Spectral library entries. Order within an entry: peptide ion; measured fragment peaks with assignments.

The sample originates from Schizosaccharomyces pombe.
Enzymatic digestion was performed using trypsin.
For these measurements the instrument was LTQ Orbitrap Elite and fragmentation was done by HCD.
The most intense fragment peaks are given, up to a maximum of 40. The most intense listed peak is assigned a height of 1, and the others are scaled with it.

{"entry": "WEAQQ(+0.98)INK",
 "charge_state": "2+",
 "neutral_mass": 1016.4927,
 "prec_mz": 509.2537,
 "mz": [129.102,130.065,132.081,147.113,159.091,170.060,216.102,225.102,226.119,243.114,244.129,253.097,261.156,271.107,288.134,299.102,316.128,329.145,352.129,370.138,374.239,387.165,491.735,492.230,498.199,500.247,500.740,503.283,614.315,627.241,631.341,685.353,701.394,702.378,740.324,813.410,830.445,831.421,869.400,886.431],
 "intensity": [0.11,0.16,0.15,0.10,0.61,0.49,0.23,0.06,0.05,0.04,0.04,0.04,0.23,0.07,0.24,0.18,0.33,0.05,0.03,0.05,0.11,0.05,0.22,0.10,0.03,0.06,0.85,0.10,0.05,0.09,0.14,0.04,0.08,1.00,0.04,0.16,0.04,0.61,0.05,0.04],
 "label": ["y1-H2O","","","y1","immonium W","","","","","","y2-NH3","","y2","","a2","","b2","int EAQ","","","y3","b3","","","b4-NH3","p-H2O^2+","p-NH3^2+","y4","y5-NH3","b5-NH3","y5","y6-NH3","","y6","b6-NH3","y7-H2O","","y7","",""]}
Probability correct: 99%

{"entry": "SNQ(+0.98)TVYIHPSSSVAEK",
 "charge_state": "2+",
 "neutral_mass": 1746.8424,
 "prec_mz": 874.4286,
 "mz": [129.102,147.113,202.082,258.146,276.155,331.124,347.191,414.162,432.172,496.205,513.230,531.240,609.311,658.845,659.358,676.294,677.283,694.304,695.297,707.353,709.368,773.890,779.398,789.379,790.372,804.409,807.388,865.422,865.921,916.451,923.458,941.467,944.446,1054.552,1217.613,1316.680,1401.662,1417.748,1472.684,1601.739],
 "intensity": [0.06,0.14,0.12,0.06,0.13,0.15,0.16,0.19,0.23,0.04,0.38,0.21,0.13,0.09,0.07,0.15,0.09,0.28,0.05,0.07,0.20,0.13,0.06,0.11,0.05,1.00,0.20,0.20,0.27,0.09,0.07,0.99,0.48,0.37,0.74,0.14,0.08,0.11,0.10,0.13],
 "label": ["y1-H2O","y1","b2","y2-H2O","y2","b3","y3","b4-H2O","b4","","b5-H2O","b5","y11^2+","y12^2+","","b6-H2O","b6-NH3","b6","","y7","y13^2+","y14^2+","a7","b7-H2O","","y8","b7","p-H2O^2+","p-NH3^2+","a8","y9-H2O","y9","b8","y10","y11","y12","b13","","","b15"]}
Probability correct: 99%

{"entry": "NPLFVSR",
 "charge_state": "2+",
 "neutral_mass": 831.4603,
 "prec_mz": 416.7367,
 "mz": [120.081,175.119,183.149,184.108,188.138,195.077,211.144,212.103,221.128,229.118,249.124,262.151,266.149,274.117,280.165,307.176,308.160,311.189,325.186,355.161,359.715,361.219,364.708,368.196,378.705,385.713,396.192,399.218,399.710,407.732,408.225,455.229,474.302,495.259,508.287,583.275,587.387,621.371,696.360,718.426],
 "intensity": [0.03,0.05,0.10,0.09,0.02,0.06,0.08,0.13,0.11,0.02,0.10,0.25,0.03,0.03,0.02,0.05,0.14,0.02,0.18,0.03,0.57,0.37,0.04,0.12,0.36,0.03,0.06,0.06,0.91,0.09,0.10,0.03,0.03,0.03,1.00,0.06,0.02,0.42,0.03,0.07],
 "label": ["immonium F","y1","int PL-CO","a2","","b2-NH3","int PL","b2","","","","y2","","","","b3-H2O","b3-NH3","y5^2+","b3","","y6^2+","y3","","","","","","","","p-H2O^2+","p-NH3^2+","b4-NH3","","","y4","","","y5","","y6"]}
Probability correct: 99%